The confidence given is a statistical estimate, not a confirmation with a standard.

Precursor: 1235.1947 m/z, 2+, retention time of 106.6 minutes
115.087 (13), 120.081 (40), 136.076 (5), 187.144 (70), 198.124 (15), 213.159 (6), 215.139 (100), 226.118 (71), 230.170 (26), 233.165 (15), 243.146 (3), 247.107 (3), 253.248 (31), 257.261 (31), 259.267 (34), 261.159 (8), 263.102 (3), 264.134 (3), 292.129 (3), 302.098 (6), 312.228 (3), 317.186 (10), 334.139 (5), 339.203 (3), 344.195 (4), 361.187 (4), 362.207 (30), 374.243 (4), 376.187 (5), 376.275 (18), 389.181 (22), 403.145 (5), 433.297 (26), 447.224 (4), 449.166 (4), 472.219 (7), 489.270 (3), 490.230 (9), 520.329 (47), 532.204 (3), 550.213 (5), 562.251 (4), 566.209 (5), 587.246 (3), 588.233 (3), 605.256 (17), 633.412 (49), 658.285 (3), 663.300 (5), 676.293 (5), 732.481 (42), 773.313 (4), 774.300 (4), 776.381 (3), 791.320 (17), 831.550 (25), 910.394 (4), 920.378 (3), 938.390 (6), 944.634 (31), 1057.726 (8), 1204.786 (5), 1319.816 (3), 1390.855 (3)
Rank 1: TLFLPQYTDADFILVVLSGK[TMT6plex]
Probability correct: 0.50
Not ruled out: TIFLPQYTDADFILVVLSGK[TMT6plex] - 0.50
The sequence fits with Ile and with Leu.
Observed mass: 2468.375 Da
Peak labels (best match): 376.275: y1, 433.297: y2, 520.329: y3, 633.412: y4, 732.481: y5, 831.550: y6, 944.634: y7, 1057.726: y8, 1204.786: y9, 1319.816: y10, 1390.855: y11, 215.139: b2, 362.207: b3, 344.195: b3-H2O, 187.144: a2, 198.124: internal PQ-CO, 213.159: internal LV, 226.118: internal PQ, 233.165: internal LF-CO, 261.159: internal LF, 263.102: internal DF, 264.134: internal QY-CO, 292.129: internal QY, 302.098: internal DAD, 312.228: internal LVV, 334.139: internal ADF, 339.203: internal LPQ, 374.243: internal LFL, 376.187: internal DFI, 389.181: internal PQY, 403.145: internal TDAD, 447.224: internal ADFI, 449.166: internal DADF, 489.270: internal DFIL, 490.230: internal PQYT, 605.256: internal PQYTD, 676.293: internal PQYTDA, 120.081: immonium F, 136.076: immonium Y, 230.170: intact tag

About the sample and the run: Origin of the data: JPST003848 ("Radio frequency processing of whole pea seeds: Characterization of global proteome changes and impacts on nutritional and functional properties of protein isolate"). Material from Lathyrus oleraceus subsp. oleraceus was analysed. Conditions of this sample: material: seed protein isolate. Digest: trypsin. Spectrometer: Q Exactive.